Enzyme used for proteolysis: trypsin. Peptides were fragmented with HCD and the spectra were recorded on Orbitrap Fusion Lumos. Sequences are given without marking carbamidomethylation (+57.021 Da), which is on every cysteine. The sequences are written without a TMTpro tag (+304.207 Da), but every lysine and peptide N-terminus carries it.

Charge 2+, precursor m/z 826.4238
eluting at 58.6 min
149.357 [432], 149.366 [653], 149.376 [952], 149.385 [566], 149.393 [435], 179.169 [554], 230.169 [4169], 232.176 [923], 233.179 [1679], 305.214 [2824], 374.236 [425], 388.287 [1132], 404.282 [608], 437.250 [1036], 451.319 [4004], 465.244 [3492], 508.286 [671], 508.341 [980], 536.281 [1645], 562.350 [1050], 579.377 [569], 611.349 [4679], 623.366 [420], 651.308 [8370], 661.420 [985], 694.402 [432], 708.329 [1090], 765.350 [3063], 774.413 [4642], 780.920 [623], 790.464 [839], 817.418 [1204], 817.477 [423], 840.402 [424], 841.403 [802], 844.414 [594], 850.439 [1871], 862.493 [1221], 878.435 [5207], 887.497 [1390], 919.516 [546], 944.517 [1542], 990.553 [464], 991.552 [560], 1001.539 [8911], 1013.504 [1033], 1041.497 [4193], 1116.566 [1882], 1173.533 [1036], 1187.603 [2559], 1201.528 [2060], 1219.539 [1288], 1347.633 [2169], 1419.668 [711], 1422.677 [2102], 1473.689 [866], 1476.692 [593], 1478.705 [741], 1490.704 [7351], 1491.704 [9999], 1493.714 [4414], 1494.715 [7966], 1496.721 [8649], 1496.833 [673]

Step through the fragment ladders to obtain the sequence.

Precursor m/z = 826.4238, charge = 2+, neutral mass = 1650.833 Da.

Series: y; read from: C-terminus; start: water plus a proton (19.018):
y1 451.319: +432.301 = K(+304.21)
y2 611.349: +160.030 = C(+57.02)
y3 774.413: +163.064 = Y
y4 887.497: +113.084 = L/I
y5 944.517: +57.020 = G
y6 1001.539: +57.022 = G
y7 1116.566: +115.027 = D
y8 1187.603: +71.037 = A
The whole peptide (MH+) lies 464.24 above the last y ion, matching C(+57.02) with the terminal +304.21

Start at 1.007 (a proton) and follow the b series from the N-terminus:
b1 465.244: +464.237 = C(+57.02) with the terminal +304.21
b2 536.281: +71.037 = A
b3 651.308: +115.027 = D
b4 708.329: +57.021 = G
b5 765.350: +57.021 = G
b6 878.435: +113.085 = L/I
b7 1041.497: +163.062 = Y
b8 1201.528: +160.031 = C(+57.02)
From the last b ion to the whole peptide (MH+, less water): 432.30 = K(+304.21)

The matched peptide reads CADGGLYCK and has a calculated mass of 1650.835 Da. The ladders do not distinguish L from I.

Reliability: near certain
Ions assigned:
1001.54,y6
651.31,b3
878.44,b6
611.35,y2
774.41,y3
1041.50,b7
451.32,y1
465.24,b1
765.35,b5
305.21,tag ion
1187.60,y8
1201.53,b8
1116.57,y7
850.44,a6
536.28,b2
944.52,y5
887.50,y4
817.42,precursor-H2O++
708.33,b4
1173.53,a8
437.25,a1
1013.50,a7
508.29,a2